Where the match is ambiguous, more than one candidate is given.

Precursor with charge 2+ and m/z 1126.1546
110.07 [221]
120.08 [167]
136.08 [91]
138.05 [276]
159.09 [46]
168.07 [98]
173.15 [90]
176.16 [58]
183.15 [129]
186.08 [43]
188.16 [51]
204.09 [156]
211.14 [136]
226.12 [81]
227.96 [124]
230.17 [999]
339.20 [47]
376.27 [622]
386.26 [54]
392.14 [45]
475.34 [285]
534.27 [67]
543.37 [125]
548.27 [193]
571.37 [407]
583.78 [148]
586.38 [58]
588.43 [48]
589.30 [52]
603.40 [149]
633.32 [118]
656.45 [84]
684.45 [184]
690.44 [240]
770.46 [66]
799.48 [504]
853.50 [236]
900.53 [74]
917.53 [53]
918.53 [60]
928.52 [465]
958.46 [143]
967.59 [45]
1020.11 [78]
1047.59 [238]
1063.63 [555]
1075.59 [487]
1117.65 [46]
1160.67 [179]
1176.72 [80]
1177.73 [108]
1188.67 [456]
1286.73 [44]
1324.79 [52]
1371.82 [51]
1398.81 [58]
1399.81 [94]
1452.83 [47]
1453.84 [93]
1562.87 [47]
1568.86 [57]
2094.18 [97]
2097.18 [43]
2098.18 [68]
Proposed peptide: [TMT6plex]-IK[Succinyl]LDEFLPIYSQVK[TMT6plex] (0.90)
Mods: a TMT 6/10/11-plex tag on the N-terminus, succinylation on K2 and a TMT 6/10/11-plex tag on K14 | Calculated monoisotopic mass: 2250.2917 Da | Error: +1.3 ppm | Intensity explained: 72% | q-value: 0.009 | Residues whose order the peaks leave open: I1-K2, P8-I9
Fragment assignments: 120.08: Imm-F; 136.08: Imm-Y; 183.15: internal-LP-28; 211.14: internal-LP; 230.17: intact tag; 376.27: y1; 392.14: internal-DEF; 475.34: y2; 543.37: a2; 571.37: b2; 586.38: y3-17; 589.30: internal-PIYSQ; 603.40: y3; 656.45: a3; 684.45: b3; 690.44: y4; 799.48: b4; 853.50: y5; 900.53: a5; 928.52: b5; 1047.59: a6; 1063.63: y7; 1075.59: b6; 1117.65: precursor-17^2; 1160.67: a7; 1176.72: y8; 1177.73: y8 13C; 1188.67: b7; 1398.81: b9; 1399.81: b9 13C; 1452.83: y10

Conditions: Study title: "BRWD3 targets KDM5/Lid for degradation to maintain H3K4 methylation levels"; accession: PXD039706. The sample was sourced from Drosophila melanogaster. Conditions of this sample: material: embryos; time: 18-24 h after egg laying; extract: anti-HA immunoprecipitation; mixed conditions: BRWD3-HA IP and Oregon-R control IP, 3 replicates each. Enzymatic digestion was performed using trypsin. Fragmentation was carried out by HCD, with Orbitrap Fusion as the instrument.